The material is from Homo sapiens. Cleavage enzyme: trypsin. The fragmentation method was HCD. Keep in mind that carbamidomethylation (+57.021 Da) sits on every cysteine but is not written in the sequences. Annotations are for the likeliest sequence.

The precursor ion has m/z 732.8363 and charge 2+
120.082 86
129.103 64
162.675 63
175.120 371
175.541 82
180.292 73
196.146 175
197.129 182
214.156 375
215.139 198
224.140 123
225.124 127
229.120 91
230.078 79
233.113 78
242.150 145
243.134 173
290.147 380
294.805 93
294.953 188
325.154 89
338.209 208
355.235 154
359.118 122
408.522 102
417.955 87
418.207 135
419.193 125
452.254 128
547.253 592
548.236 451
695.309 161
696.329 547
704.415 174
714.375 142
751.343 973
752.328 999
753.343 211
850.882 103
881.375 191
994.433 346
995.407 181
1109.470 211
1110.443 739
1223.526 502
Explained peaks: y1 at 175.12, y2 at 290.15, y3 at 419.19, y4 at 548.24, y5 at 695.31, y6 at 752.33, y7 at 881.38, y8 at 995.41, y9 at 1110.44, y10 at 1223.53, b2 at 242.15, b3 at 355.24, b2-H2O at 224.14, b2-NH3 at 225.12, b3-NH3 at 338.21, b4-H2O at 452.25, b6-NH3 at 696.33, b7-NH3 at 753.34, a2 at 214.16, internal-LD at 229.12, internal-DN at 230.08, imm. F at 120.08
Top candidate: QLLDNEGFEQ(+0.98)DR (99%)
Modifications: deamidation on Q10
Elemental formula: C61H93N17O25
Theoretical neutral mass: 1463.6529 Da
Matched intensity: 59%
Bonds covered: 10 of 11
Protein: TBC1 domain family member 9 (TBC1D9, Q6ZT07)
Residues: 255-266
Observed mass: 1463.658 Da
Residues the ladder does not order: Q1-L2